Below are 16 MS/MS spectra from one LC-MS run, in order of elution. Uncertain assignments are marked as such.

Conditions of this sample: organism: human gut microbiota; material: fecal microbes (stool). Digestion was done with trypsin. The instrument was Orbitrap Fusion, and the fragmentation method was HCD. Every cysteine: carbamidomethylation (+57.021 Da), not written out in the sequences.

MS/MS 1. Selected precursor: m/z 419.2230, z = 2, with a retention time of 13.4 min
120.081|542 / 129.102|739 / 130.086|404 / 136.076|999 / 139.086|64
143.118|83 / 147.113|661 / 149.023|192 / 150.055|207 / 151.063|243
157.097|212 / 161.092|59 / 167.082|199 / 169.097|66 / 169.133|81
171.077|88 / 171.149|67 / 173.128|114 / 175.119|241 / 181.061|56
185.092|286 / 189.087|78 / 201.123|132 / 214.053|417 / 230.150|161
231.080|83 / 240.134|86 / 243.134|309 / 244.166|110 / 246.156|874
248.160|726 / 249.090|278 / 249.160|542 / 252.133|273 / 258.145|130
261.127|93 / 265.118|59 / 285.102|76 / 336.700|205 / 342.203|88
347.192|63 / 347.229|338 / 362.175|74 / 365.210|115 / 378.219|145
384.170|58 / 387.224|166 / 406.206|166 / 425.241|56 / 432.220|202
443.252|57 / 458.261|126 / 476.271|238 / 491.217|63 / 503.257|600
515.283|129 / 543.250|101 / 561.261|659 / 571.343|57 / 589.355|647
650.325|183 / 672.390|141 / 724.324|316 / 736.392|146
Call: M(ox)TLESLK
Est. probability: 0.15
Competing matches: M(ox)TIESIK 0.15; M(ox)TLESIK 0.15
Matched peaks (best match):
129.102: y1-H2O
130.086: y1-NH3
147.113: y1
185.092: b2-CH4SO
231.080: b2-H2O
249.090: b2
336.700: y6-H2O²⁺
347.229: y3
362.175: b3
387.224: precursor-CH4SO²⁺
443.252: int(LESL)
458.261: y4-H2O
476.271: y4
491.217: b4
571.343: y5-H2O
589.355: y5
672.390: y6-H2O

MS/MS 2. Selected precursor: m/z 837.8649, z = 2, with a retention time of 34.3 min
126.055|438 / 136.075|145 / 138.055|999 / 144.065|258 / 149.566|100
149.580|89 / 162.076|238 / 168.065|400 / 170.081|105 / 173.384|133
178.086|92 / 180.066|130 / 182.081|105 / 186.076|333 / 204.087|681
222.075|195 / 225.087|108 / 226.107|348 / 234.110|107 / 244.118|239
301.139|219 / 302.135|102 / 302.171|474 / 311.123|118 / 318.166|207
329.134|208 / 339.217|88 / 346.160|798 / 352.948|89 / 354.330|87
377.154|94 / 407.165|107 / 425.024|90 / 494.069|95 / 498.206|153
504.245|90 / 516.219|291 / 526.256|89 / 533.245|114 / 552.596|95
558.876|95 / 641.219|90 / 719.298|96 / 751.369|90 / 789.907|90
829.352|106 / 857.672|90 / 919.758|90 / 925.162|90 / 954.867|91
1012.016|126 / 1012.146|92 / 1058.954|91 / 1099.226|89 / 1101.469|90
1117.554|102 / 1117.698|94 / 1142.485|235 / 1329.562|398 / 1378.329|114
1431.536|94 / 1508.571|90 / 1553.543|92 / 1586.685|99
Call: unassigned

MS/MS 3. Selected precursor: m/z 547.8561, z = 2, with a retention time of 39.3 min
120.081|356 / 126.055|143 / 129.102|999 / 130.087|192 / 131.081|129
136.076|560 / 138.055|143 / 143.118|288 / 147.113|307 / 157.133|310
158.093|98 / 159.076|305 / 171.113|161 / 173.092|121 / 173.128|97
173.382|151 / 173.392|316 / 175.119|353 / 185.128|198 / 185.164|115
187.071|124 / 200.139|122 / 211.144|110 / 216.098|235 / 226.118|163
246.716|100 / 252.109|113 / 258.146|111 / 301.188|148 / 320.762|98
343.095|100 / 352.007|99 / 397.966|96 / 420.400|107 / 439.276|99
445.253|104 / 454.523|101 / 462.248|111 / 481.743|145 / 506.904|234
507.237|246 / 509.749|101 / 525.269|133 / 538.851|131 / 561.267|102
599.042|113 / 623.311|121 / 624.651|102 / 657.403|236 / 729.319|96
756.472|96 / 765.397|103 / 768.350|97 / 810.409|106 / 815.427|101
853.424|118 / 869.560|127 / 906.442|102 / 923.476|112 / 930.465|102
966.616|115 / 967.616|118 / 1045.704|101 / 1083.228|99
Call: KPLVIVGGGVR
Est. probability: 0.90
Molecular formula: C50H91N15O12; Precursor mass error: +0.4 ppm
Matched peaks:
158.093: y1-NH3
175.119: y1
445.253: y5
538.851: precursor-H2O²⁺
657.403: y7
756.472: y8
869.560: y9
966.616: y10
967.616: y10 iso1

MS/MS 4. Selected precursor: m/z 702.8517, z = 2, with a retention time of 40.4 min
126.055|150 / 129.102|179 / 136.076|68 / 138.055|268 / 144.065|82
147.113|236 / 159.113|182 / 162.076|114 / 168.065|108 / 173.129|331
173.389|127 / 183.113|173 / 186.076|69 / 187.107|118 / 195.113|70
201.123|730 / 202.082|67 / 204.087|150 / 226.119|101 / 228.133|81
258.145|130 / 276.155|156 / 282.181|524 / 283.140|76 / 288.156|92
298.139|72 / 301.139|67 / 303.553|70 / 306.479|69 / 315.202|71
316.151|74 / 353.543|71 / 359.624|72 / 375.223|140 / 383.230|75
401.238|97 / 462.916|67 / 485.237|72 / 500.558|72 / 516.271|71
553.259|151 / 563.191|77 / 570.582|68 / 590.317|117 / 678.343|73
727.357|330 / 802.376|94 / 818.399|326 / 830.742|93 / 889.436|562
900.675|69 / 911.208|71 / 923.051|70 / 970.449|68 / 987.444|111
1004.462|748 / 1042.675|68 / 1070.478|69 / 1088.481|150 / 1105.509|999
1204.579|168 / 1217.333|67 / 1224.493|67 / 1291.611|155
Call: unidentified

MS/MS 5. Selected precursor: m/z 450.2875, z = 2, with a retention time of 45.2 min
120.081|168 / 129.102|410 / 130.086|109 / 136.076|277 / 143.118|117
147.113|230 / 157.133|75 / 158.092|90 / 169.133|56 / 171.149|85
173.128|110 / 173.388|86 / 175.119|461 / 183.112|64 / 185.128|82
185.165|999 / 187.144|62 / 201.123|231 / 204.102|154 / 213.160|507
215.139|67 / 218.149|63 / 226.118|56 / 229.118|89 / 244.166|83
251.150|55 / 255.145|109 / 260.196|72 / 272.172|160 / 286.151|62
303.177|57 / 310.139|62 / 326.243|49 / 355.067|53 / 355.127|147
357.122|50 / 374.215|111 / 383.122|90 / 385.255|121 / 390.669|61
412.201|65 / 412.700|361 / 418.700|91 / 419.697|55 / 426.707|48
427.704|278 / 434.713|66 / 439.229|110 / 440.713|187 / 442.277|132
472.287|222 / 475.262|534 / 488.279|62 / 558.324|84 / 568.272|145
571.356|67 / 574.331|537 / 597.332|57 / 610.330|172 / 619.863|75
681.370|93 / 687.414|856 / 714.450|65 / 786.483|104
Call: IVIVTAGAR
Est. probability: 0.50
Competing matches: LVIVTAGAR 0.50
Matched peaks (best match):
158.092: y1-NH3
173.128: int(VT-CO)
175.119: y1
183.112: int(VT-H2O)
185.165: a2
201.123: int(VT)
213.160: b2
286.151: y3-NH3
303.177: y3
326.243: b3
374.215: y4
475.262: y5
574.331: y6
687.414: y7
786.483: y8

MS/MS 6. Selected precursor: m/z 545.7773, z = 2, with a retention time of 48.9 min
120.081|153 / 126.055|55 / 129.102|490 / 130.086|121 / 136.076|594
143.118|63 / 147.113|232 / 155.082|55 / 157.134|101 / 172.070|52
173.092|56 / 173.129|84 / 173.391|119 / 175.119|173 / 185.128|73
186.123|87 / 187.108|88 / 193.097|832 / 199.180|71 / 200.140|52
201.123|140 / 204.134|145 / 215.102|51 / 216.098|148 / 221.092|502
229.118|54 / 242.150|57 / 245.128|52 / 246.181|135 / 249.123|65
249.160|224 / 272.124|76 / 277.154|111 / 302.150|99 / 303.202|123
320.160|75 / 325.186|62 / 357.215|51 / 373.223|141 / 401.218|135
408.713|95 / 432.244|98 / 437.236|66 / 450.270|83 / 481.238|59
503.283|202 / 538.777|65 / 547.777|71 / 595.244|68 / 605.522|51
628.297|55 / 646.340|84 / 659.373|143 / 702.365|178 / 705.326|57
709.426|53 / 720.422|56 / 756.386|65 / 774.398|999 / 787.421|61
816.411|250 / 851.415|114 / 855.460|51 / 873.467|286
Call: unknown

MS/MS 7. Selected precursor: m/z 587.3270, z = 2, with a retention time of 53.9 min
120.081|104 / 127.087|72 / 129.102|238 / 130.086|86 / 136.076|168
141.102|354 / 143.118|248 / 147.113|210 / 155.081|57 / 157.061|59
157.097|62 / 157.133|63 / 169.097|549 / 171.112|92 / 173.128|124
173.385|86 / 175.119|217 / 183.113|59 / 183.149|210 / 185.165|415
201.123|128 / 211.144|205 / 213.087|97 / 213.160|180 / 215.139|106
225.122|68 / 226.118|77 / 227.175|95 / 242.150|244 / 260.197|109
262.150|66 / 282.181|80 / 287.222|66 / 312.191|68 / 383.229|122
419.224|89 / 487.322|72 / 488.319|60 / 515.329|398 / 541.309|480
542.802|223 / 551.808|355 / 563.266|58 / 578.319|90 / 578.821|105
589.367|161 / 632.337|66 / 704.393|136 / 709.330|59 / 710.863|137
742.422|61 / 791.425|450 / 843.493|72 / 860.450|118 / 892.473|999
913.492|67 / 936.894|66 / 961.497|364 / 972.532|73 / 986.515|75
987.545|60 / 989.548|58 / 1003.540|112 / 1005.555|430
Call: unknown

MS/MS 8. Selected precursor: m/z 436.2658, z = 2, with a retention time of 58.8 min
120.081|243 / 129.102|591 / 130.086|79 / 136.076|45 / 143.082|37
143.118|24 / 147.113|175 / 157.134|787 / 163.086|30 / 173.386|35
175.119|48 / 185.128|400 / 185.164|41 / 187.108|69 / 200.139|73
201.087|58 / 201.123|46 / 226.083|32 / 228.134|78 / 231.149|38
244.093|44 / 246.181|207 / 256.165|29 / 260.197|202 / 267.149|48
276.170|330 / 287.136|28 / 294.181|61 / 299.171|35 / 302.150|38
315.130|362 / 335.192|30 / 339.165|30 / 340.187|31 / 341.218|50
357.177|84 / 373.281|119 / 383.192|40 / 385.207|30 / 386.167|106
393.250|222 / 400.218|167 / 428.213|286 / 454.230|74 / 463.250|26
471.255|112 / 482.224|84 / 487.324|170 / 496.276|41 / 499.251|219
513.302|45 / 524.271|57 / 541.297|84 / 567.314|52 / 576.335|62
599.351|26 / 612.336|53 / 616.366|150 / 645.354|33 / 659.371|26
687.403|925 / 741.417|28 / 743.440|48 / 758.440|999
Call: LAAENLLK
Est. probability: 0.95
Molecular formula: C39H70N10O12; Precursor mass error: -0.5 ppm
Matched peaks:
129.102: y1-H2O
130.086: y1-NH3
143.082: int(AA)
147.113: y1
157.134: a2
185.128: b2
200.139: int(NL-CO)
201.087: int(AE)
226.083: int(EN-H2O)
228.134: int(NL)
244.093: int(EN)
256.165: b3
260.197: y2
315.130: int(AEN)
339.165: int(ENL-H2O)
341.218: int(NLL)
357.177: int(ENL)
373.281: y3
385.207: b4
386.167: int(AAEN)
428.213: int(AENL)
471.255: a5
482.224: b5-NH3
487.324: y4
499.251: b5
612.336: b6
616.366: y5
687.403: y6
741.417: y7-NH3
758.440: y7

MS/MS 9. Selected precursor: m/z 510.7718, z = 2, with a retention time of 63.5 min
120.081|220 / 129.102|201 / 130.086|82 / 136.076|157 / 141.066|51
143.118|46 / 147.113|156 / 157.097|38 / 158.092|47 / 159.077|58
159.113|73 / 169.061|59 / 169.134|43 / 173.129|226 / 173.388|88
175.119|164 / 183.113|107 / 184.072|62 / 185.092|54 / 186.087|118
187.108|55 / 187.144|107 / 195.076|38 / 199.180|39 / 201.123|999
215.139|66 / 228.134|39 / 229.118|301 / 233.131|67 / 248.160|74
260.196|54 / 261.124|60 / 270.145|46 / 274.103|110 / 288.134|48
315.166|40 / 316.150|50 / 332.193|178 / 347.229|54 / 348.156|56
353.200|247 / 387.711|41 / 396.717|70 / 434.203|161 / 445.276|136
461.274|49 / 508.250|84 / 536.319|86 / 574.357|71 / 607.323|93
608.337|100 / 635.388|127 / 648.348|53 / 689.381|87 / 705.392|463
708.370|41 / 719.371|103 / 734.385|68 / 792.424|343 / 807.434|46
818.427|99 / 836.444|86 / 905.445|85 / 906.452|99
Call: DLSPYIGQK
Est. probability: 0.95
Molecular formula: C46H73N11O15; Precursor mass error: +0.3 ppm
Matched peaks:
129.102: y1-H2O
130.086: y1-NH3
136.076: Y immonium
147.113: y1
157.097: int(SP-CO)
158.092: int(GQ-CO)
185.092: int(SP)
186.087: int(GQ)
201.123: a2
229.118: b2
261.124: int(PY)
315.166: y3-NH3
316.150: b3
332.193: y3
348.156: int(SPY)
353.200: y6²⁺
387.711: y7-H2O²⁺
396.717: y7²⁺
445.276: y4
608.337: y5
705.392: y6
792.424: y7

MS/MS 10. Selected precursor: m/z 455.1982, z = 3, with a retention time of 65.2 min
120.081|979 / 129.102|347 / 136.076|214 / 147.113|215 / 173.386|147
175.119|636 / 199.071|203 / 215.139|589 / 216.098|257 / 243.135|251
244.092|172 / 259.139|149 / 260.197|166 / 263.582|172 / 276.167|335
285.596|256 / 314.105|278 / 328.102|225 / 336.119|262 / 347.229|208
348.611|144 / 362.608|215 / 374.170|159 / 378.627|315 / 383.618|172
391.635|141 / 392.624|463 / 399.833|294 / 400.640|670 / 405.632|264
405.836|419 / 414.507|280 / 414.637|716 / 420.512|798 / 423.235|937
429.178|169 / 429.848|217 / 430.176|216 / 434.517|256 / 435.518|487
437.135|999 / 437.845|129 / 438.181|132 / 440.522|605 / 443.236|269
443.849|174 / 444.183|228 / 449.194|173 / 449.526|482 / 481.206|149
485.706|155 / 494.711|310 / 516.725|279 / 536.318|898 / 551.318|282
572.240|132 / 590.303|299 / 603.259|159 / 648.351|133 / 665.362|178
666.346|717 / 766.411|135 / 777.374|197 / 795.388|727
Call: unknown

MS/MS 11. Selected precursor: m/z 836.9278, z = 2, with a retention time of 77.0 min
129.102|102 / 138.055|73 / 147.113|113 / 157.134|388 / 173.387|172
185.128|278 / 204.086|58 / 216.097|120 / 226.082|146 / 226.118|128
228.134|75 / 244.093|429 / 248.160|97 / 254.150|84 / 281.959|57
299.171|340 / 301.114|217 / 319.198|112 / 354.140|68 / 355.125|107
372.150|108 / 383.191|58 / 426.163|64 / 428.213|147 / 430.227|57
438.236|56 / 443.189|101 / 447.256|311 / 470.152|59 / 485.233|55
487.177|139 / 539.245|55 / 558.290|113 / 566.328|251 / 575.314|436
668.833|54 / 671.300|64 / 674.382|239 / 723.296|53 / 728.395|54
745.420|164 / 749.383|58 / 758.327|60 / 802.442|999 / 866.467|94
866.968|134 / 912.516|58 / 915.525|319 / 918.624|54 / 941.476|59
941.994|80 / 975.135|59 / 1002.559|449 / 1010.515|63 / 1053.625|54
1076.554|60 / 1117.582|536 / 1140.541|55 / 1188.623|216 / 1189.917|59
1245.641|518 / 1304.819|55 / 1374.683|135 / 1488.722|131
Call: AVQEENSQELVALSR
Est. probability: 0.55
Matched peaks:
299.171: b3
428.213: b4
539.245: b5-H2O
671.300: b6
758.327: b7
915.525: y8
1002.559: y9
1245.641: y11
1374.683: y12

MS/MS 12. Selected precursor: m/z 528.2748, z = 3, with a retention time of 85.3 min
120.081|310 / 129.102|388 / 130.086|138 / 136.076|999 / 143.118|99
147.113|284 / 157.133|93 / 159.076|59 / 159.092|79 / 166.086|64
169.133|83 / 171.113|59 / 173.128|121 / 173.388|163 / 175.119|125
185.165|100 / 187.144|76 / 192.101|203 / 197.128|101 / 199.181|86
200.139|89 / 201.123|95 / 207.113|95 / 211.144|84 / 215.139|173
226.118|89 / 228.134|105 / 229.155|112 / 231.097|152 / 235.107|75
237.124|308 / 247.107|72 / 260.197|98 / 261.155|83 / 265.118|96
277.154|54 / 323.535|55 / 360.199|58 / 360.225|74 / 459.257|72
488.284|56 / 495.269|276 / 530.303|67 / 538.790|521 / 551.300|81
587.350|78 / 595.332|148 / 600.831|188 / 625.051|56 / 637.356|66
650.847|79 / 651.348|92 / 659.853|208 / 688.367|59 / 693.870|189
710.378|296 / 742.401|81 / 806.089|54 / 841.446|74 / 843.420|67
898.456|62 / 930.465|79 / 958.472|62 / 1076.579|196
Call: YTELPYGREDVLK
Est. probability: 0.95
Molecular formula: C72H111N17O23; Precursor mass error: -0.8 ppm
Matched peaks:
129.102: y1-H2O
130.086: y1-NH3
136.076: Y immonium
147.113: y1
211.144: int(LP)
231.097: int(TE)
237.124: a2
247.107: b2-H2O
260.197: y2
265.118: b2
538.790: y9²⁺
595.332: y10²⁺
650.847: y11-H2O²⁺
651.348: y11-H2O²⁺ iso1
659.853: y11²⁺
710.378: y12²⁺
1076.579: y9

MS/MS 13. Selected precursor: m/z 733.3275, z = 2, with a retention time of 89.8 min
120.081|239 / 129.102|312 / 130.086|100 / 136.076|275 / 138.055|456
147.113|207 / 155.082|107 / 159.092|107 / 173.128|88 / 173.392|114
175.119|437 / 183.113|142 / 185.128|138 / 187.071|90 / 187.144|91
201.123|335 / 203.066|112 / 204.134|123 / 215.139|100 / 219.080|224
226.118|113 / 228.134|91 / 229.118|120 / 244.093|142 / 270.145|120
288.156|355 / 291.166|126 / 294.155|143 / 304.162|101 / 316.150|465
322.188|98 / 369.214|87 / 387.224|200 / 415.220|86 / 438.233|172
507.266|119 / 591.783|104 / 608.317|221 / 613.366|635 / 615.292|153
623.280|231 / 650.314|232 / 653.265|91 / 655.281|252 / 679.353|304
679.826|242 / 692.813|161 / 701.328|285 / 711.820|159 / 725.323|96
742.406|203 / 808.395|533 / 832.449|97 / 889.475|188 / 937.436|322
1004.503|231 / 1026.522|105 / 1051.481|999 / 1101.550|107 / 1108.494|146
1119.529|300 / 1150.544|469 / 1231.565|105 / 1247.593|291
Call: not identified

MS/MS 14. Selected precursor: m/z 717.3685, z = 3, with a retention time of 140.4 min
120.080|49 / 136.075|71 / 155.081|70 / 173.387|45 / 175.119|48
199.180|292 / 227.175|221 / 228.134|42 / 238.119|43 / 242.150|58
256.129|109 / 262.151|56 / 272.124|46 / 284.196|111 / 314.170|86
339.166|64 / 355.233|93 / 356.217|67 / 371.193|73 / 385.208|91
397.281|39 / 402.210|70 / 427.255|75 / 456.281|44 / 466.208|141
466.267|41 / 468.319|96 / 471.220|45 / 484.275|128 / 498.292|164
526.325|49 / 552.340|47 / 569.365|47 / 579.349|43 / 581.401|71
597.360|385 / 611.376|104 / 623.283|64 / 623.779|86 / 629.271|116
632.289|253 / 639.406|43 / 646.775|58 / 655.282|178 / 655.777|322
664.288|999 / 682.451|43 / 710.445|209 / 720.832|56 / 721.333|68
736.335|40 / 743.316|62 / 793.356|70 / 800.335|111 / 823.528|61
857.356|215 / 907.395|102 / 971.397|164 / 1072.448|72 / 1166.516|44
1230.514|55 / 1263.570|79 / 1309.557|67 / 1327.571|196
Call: no confident match

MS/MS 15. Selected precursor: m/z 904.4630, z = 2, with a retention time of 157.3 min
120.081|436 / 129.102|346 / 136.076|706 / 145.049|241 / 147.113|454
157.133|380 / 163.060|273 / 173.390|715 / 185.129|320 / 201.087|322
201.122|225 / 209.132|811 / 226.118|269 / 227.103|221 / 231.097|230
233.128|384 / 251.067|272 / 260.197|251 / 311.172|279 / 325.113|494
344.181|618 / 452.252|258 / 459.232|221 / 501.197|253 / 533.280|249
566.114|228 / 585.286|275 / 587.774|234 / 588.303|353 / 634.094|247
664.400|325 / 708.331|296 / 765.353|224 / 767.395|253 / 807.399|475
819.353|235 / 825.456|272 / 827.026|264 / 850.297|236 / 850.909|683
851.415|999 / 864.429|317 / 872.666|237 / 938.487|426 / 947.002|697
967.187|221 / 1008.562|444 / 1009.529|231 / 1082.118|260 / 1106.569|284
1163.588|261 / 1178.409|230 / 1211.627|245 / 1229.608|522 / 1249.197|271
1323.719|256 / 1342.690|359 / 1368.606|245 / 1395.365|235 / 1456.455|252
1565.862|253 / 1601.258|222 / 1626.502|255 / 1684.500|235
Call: none found

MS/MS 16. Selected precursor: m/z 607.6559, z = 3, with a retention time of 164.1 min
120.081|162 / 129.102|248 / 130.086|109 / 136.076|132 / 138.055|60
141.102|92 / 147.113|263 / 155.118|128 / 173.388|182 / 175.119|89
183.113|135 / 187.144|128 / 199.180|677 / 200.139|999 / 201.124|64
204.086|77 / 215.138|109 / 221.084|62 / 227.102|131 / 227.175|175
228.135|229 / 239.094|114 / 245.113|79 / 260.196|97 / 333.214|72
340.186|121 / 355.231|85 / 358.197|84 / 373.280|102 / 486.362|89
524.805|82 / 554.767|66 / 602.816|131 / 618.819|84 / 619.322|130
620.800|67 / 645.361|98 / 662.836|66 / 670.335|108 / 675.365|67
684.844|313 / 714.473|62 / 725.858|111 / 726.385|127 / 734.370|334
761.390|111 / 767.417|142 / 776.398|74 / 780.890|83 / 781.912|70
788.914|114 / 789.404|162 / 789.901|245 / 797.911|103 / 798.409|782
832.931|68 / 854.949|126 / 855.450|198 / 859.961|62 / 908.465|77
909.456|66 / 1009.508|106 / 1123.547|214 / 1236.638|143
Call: not identified